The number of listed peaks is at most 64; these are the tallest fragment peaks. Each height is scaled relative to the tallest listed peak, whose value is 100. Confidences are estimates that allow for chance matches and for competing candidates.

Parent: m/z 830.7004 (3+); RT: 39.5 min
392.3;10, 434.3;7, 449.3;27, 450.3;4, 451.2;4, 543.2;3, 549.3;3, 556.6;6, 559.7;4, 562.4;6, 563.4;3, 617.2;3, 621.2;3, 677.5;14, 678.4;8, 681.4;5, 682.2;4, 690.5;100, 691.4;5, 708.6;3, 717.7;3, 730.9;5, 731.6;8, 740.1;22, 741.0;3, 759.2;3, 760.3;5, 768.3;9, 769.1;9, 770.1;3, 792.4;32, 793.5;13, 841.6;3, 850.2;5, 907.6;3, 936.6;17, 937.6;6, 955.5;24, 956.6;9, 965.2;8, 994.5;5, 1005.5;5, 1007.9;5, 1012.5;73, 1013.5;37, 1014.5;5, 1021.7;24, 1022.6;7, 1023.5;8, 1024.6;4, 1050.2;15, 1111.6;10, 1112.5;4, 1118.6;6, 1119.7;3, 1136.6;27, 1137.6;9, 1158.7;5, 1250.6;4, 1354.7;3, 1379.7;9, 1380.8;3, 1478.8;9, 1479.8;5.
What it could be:
1) (+304.21)-EDEEESLNEVGYDDIGGC(+57.02)R	near certain
Modifications: an iTRAQ 8-plex tag on the N-terminus and carbamidomethylation on C18
Explained intensity: 85%
From protein: Transitional endoplasmic reticulum ATPase (Vcp, P46462)
Position in protein: 192-210
Measured neutral mass: 2489.079 Da
Identified fragments: y3 = 392.3 | b1 = 434.3 | y4 = 449.3 | y4 M+1 = 450.3 | b2 = 549.3 | y10^2 = 556.6 | y5 = 562.4 | y6 = 677.5 | b9-18^2 = 681.4 | b9^2 = 690.5 | b10^2 = 740.1 | b11^2 = 768.3 | y7 = 792.4 | y7 M+1 = 793.5 | b12^2 = 850.2 | b5 = 936.6 | b5 M+1 = 937.6 | y8 = 955.5 | y8 M+1 = 956.6 | b14^2 = 965.2 | y9-18 = 994.5 | b6-18 = 1005.5 | y9 = 1012.5 | y9 M+1 = 1013.5 | b15^2 = 1021.7 | b6 = 1023.5 | b6 M+1 = 1024.6 | b16^2 = 1050.2 | y10 = 1111.6 | y10 M+1 = 1112.5 | b7-18 = 1118.6 | b7-18 M+1 = 1119.7 | b7 = 1136.6 | b7 M+1 = 1137.6 | b18^2 = 1158.7 | b8 = 1250.6 | y12 = 1354.7 | b9 = 1379.7 | b9 M+1 = 1380.8 | b10 = 1478.8 | b10 M+1 = 1479.8

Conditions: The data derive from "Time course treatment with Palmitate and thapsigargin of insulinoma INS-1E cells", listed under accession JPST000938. organism=Rattus rattus. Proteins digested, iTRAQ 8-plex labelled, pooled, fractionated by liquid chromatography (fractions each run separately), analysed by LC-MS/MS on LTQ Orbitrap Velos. Conditions of this sample: material: INS-1E insulinoma cells; strain: INS-1E. The protease here was trypsin. Acquired on LTQ Orbitrap Velos with CID. Low-resolution MS/MS; allow 0.5 m/z on fragment masses.